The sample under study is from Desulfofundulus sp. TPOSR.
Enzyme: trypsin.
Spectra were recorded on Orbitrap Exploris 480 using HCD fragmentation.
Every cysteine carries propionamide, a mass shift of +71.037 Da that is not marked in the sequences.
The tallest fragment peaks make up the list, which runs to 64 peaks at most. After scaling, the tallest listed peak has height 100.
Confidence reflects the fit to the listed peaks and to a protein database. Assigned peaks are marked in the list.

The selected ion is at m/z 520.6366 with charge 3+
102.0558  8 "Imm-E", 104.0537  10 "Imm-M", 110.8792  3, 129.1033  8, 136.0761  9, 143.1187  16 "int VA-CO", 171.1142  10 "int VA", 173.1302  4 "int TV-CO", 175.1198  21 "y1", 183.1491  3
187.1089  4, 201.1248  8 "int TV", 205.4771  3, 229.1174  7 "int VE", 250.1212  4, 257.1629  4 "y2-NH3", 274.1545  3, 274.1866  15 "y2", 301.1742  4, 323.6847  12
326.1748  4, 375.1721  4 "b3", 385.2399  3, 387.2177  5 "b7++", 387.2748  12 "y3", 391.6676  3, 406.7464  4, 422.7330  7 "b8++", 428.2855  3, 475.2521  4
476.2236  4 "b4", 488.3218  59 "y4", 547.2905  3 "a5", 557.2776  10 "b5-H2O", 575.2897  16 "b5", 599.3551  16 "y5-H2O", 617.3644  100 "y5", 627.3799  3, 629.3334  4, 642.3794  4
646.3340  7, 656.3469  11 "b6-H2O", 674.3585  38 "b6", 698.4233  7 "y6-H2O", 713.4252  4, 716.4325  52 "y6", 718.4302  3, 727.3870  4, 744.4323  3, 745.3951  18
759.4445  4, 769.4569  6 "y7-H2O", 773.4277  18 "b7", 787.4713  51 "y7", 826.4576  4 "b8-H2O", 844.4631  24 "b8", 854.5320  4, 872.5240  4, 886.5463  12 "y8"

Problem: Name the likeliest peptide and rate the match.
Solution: MDKTVVVAVETLVR - firm, 99%

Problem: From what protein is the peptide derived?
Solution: Small ribosomal subunit protein uS17 (rpsQ, A0A1M6G8N6, Desulfofundulus thermosubterraneus), residues 19 to 32.

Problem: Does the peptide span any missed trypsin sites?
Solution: 1, namely after K3.